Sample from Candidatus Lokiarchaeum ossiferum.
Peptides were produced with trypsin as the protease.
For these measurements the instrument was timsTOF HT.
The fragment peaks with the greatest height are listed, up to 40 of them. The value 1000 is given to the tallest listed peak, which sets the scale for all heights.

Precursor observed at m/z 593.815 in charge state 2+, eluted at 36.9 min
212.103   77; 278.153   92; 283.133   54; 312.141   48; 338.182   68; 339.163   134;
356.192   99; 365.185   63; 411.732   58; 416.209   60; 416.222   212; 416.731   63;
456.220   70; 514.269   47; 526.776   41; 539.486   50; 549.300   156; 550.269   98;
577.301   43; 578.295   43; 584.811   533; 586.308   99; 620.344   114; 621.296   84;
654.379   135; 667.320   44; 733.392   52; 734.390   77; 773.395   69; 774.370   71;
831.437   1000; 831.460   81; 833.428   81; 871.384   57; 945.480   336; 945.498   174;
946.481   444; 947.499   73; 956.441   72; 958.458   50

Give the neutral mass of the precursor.
1185.615 Da; that is (m/z − 1.00728) times 2.

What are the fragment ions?
y8 831.437, p-18^2+ 584.811, y9 945.480, y8^2+ 416.222, y5 549.300, b3-17 339.163, y6 620.344, b3 356.192, y2 278.153, b6-17 621.296, y7 734.390, internal-NP 212.103, b3-18 338.182, y3 365.185, b7-18 733.392

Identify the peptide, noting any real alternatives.
1. QLNPNALASMK: 0.99

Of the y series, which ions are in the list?
y2, y3, y5, y6, y7, y8 and y9.

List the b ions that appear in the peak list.
b3.